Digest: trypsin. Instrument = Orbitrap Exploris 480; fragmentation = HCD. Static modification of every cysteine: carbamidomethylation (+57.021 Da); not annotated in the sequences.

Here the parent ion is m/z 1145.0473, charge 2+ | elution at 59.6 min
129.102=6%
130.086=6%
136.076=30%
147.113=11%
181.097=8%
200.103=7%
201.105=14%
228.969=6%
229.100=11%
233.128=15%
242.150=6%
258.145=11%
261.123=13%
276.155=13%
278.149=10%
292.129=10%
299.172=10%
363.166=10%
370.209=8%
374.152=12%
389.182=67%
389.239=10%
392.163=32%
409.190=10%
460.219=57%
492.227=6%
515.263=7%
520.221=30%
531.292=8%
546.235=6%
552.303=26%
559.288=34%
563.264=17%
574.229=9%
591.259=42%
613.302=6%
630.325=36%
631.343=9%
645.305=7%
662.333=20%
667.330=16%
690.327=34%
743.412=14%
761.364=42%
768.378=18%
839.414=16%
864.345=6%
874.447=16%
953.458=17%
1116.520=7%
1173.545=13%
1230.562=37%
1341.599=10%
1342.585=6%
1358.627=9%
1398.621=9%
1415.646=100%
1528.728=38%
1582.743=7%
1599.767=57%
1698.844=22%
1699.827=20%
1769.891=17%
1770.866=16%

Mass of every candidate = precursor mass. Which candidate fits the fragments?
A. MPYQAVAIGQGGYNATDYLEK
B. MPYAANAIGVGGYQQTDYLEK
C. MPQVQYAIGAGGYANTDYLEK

The answer is MPYQAVAIGQGGYNATDYLEK, option A.

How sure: firm
Assignments: {"129.102": "y1-H2O", "130.086": "y1-NH3", "136.076": "immonium Y", "147.113": "y1", "200.103": "int QA", "201.105": "a2", "229.100": "b2", "233.128": "int PY-CO", "242.150": "int AVA", "258.145": "y2-H2O", "261.123": "int PY", "276.155": "y2", "292.129": "int YQ", "299.172": "int QAV", "363.166": "int YQA", "370.209": "int QAVA", "374.152": "b3-H2O", "389.182": "int PYQ", "389.239": "y3", "392.163": "b3", "460.219": "int PYQA", "492.227": "a4", "520.221": "b4", "552.303": "y4", "559.288": "int PYQAV", "563.264": "a5", "574.229": "b5-NH3", "591.259": "b5", "630.325": "int PYQAVA", "662.333": "a6", "667.330": "y5", "690.327": "b6", "761.364": "b7", "768.378": "y6", "839.414": "y7", "874.447": "b8", "953.458": "y8", "1116.520": "y9", "1173.545": "y10", "1230.562": "y11", "1341.599": "y12-NH3", "1358.627": "y12", "1398.621": "y13-NH3", "1415.646": "y13", "1528.728": "y14", "1582.743": "y15-NH3", "1599.767": "y15", "1698.844": "y16"}